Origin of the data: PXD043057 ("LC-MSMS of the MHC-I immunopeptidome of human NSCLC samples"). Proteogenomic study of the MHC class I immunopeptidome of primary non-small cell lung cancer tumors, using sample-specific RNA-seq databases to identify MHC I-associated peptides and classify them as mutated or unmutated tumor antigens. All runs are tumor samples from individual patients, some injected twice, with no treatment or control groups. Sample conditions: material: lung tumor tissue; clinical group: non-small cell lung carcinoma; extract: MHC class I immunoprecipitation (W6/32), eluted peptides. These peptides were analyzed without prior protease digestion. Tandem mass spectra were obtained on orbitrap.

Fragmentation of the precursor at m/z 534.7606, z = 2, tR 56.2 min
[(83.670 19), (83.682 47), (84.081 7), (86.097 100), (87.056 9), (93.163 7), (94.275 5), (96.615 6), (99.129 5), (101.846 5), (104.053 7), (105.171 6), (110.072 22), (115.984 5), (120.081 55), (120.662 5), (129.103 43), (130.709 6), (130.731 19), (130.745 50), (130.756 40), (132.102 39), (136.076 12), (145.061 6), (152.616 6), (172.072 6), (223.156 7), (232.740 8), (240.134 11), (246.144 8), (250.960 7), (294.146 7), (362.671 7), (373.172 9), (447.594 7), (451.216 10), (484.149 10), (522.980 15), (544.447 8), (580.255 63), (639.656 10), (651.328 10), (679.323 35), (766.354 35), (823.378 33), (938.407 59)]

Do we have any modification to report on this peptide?
No, none to report.

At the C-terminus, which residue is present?
L/I = leucine or isoleucine.

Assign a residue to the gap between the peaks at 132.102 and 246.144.
Here the gap is 114.042, a match for asparagine (N) with its residue mass of 114.043.

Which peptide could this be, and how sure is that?
RYMEVSGNL (prob. 99%)

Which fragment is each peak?
immonium L/I 86.097, immonium N 87.056, immonium M 104.053, y1 132.102, immonium Y 136.076, y2 246.144, y4-NH3 373.172, b3 451.216, b4 580.255, a5 651.328, b5 679.323, b6 766.354, b7 823.378

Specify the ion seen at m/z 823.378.
m/z 823.378 is assigned as b7, that is, the first 7 residues (RYMEVSG), charge 1+.

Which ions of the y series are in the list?
y1 and y2.

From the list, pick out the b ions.
b3, b4, b5, b6 and b7.